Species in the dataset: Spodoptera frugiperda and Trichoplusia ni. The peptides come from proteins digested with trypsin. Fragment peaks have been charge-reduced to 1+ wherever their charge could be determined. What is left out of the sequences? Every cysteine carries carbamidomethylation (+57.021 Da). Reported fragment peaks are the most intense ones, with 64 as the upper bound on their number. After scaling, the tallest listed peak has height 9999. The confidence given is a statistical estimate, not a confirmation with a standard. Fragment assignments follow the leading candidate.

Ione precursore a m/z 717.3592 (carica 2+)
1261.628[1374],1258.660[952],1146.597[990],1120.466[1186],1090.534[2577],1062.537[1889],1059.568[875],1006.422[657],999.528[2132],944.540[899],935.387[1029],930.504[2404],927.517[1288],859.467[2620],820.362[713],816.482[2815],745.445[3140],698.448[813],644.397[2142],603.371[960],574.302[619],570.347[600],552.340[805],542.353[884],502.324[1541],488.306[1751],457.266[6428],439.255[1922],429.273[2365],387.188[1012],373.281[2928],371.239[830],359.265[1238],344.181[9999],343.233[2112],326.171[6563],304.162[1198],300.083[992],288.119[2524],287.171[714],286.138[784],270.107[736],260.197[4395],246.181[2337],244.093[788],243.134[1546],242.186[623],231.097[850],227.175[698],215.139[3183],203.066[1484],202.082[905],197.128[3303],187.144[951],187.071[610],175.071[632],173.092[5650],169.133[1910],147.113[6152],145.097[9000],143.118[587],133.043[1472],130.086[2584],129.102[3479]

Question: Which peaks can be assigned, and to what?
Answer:
y1 +K: 147.113
y2 +V: 246.181
y3 +I: 359.265
y4 +E: 488.306
y6 +GV: 644.397
y7 +T: 745.445
y8 +A: 816.482
y9 +Q: 944.540
y10 +D: 1059.568
y11 +S: 1146.597
y12 +N[Deamidated]: 1261.628
b2 +TA: 173.092
b3 +N[Deamidated]: 288.119
y1-H2O: 129.102
y1-NH3: 130.086
y5-NH3: 570.347
y9-NH3: 927.517
b3-H2O: 270.107
a2: 145.097
int GVE: 286.138
int TGVE: 387.188

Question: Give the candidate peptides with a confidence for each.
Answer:
1. TAN[Deamidated]SDQATGVEIVK (prob. 0.99)

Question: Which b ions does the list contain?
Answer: b2 and b3.